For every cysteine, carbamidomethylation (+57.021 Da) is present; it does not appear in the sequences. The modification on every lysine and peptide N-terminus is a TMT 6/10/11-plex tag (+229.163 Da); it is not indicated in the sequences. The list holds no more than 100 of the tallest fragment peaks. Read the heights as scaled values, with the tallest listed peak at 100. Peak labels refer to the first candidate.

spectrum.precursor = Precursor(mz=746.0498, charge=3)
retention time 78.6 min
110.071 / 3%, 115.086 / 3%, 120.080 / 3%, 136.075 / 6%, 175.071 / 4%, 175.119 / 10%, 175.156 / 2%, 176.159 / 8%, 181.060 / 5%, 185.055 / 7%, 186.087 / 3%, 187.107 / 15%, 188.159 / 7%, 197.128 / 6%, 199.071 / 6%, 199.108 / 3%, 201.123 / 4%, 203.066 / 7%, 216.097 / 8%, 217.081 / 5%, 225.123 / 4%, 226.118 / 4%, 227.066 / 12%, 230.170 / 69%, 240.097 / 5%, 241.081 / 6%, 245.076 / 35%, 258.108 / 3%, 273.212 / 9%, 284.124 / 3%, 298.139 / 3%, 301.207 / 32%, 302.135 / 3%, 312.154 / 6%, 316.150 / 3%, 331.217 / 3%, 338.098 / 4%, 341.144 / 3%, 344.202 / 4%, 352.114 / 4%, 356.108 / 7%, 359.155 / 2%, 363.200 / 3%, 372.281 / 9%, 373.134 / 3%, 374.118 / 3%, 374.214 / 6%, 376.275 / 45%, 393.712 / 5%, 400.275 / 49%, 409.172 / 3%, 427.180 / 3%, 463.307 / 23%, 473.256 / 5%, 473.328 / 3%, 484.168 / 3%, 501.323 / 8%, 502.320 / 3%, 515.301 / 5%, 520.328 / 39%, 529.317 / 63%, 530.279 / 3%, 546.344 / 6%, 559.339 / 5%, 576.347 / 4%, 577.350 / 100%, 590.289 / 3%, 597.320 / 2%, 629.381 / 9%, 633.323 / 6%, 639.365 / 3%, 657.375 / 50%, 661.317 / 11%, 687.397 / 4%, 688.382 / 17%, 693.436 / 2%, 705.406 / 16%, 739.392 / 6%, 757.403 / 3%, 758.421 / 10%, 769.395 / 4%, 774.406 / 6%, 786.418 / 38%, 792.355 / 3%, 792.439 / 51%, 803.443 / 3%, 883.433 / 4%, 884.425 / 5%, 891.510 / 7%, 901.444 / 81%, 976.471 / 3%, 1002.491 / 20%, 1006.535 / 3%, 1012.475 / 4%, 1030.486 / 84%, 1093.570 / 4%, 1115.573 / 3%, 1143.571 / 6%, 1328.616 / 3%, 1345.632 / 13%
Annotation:
y1: 376.275
y2: 463.307
y3: 520.328
y4: 577.350
y5: 705.406
y6: 792.439
y7: 891.510
y8: 1006.535
y9: 1093.570
b1: 301.207
b2: 400.275
b3: 529.317
b4: 657.375
b5: 786.418
b6: 901.444
b7: 1030.486
b8: 1143.571
b10: 1345.632
y3-H2O: 502.320
y4-H2O: 559.339
y5-H2O: 687.397
y5-NH3: 688.382
y5-H2O^2: 344.202
b4-H2O: 639.365
b5-NH3: 769.395
b6-H2O: 883.433
b6-NH3: 884.425
b7-H2O: 1012.475
a1: 273.212
a2: 372.281
a3: 501.323
a4: 629.381
a5: 758.421
a7: 1002.491
a8: 1115.573
SD-CO internal: 175.071
SD-H2O internal: 185.055
QG internal: 186.087
VS internal: 187.107
LS internal: 201.123
SD internal: 203.066
SQ internal: 216.097
ED-CO internal: 217.081
ED-H2O internal: 227.066
EQ-H2O internal: 240.097
ED internal: 245.076
EQ internal: 258.108
SDV-H2O internal: 284.124
LSD-H2O internal: 298.139
SDV internal: 302.135
LSD internal: 316.150
EDE-H2O internal: 356.108
QED internal: 373.134
EDE internal: 374.118
intact tag: 230.170
Leading candidate: AVEQEDELSDVSQGGSK [99%]
Mods: only the fixed ones
Elemental formula: C87[13C]8H156N22[15N]2O37
Monoisotopic mass: 2235.1272 Da
Intensity explained: 84%
Bonds covered: 16 of 16
Protein's organism: Homo sapiens
Measured neutral mass: 2235.128 Da
Residues the ladder does not order: none

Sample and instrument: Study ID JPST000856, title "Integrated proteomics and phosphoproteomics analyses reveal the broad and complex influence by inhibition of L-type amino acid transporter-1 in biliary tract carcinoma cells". Derived from Homo sapiens. Recorded for this sample: strain: KKU-100; material: biliary tract cancer cells; extract: whole proteome. The protein sample was treated with trypsin for digestion. The instrument was Q Exactive.